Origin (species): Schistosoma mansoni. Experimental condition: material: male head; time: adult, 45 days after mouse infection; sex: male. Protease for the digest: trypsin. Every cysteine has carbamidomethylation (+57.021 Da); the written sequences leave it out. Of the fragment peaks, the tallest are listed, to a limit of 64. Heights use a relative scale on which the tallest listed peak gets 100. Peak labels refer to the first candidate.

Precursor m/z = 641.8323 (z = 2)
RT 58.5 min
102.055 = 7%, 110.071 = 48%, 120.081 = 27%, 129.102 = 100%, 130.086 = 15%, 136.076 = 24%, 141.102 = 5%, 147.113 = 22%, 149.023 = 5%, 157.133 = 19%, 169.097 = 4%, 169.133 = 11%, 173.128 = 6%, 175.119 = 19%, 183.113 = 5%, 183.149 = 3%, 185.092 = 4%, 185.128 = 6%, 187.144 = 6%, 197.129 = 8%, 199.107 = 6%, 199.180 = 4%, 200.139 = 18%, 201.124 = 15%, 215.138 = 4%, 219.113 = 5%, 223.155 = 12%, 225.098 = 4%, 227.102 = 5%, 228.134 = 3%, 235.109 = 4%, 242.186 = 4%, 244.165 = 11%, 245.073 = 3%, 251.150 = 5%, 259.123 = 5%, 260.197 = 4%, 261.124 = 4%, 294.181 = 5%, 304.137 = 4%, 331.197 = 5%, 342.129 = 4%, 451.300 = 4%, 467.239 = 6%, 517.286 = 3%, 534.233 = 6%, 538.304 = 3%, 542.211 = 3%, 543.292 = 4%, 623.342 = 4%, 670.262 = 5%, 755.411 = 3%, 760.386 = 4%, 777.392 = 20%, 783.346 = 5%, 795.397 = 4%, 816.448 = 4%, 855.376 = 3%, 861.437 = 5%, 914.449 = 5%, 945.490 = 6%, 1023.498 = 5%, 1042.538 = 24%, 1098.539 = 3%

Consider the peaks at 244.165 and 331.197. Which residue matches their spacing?
Delta = 87.032; match: serine (S) (residue mass 87.032).

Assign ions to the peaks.
y1 147.113, y2 244.165, y3 331.197, y6 777.392, y7 914.449, y9 1098.539, b2 185.128, y1-18 129.102, y1-17 130.086, a2 157.133, int. PYWS 534.233, imm. H 110.071, imm. Y 136.076

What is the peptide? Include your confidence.
ALPSHPYWSPK, 99%

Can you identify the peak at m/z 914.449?
The ion y7 accounts for m/z 914.449: the last 7 residues (HPYWSPK), charge 1+.